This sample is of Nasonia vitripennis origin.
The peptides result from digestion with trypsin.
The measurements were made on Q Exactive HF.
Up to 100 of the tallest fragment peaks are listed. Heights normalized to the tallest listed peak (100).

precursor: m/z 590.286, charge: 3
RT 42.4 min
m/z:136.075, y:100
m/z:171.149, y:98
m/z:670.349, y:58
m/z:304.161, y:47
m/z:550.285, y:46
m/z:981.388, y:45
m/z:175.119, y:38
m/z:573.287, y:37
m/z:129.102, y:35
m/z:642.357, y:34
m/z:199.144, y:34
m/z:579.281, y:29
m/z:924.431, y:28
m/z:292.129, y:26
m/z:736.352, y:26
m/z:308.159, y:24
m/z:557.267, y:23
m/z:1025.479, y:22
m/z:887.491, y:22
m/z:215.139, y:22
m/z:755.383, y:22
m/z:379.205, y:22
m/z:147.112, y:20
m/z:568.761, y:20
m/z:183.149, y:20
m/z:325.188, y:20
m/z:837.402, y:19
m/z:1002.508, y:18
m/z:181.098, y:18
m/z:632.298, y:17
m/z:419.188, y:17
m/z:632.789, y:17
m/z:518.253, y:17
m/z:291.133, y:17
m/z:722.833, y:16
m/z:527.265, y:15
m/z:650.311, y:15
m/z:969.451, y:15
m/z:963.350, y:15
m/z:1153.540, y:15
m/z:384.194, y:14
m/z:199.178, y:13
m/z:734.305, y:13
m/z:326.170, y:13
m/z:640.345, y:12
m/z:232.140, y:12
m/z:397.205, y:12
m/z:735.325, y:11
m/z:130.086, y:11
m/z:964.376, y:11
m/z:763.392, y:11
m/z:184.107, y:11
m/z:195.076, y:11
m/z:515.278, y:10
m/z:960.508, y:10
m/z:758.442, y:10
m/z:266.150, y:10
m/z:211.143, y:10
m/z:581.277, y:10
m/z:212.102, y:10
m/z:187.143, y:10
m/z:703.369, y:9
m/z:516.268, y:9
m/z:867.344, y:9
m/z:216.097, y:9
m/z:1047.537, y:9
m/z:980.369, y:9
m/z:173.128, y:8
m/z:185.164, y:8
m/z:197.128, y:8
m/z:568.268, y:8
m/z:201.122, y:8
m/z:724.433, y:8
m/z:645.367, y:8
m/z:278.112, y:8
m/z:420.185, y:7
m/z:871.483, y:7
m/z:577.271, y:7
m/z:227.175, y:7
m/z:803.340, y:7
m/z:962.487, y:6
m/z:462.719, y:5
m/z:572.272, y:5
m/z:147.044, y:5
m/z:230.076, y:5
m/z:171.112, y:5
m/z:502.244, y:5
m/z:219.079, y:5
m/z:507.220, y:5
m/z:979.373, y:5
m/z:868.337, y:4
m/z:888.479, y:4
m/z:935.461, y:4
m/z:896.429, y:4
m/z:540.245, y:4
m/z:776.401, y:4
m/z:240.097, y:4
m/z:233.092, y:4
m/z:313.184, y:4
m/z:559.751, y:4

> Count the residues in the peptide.
15 residues.

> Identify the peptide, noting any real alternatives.
NPIYQQTSTYGHFGR - near certain, 99%

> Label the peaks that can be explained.
136.075 imm Y, 175.119 y(1)+, 573.287 y(5)+, 924.431 y(8)+, 736.352 y(6)+, 308.159 b(3)-NH3+, 1025.479 y(9)+, 379.205 y(3)+, 568.761 y(10)-NH3++, 325.188 b(3)+, 837.402 y(7)+, 632.298 y(11)-H2O++, 632.789 y(11)-NH3++, 722.833 y(12)++, 1153.540 y(10)+, 232.140 y(2)+, 184.107 a(2)+, 195.076 b(2)-NH3+, 212.102 b(2)+, 516.268 y(4)+, 568.268 y(10)-H2O++, 420.185 internal YQQ, 577.271 y(10)++, 462.719 y(8)++

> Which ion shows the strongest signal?
m/z 136.075 = imm Y; the immonium ion of tyrosine.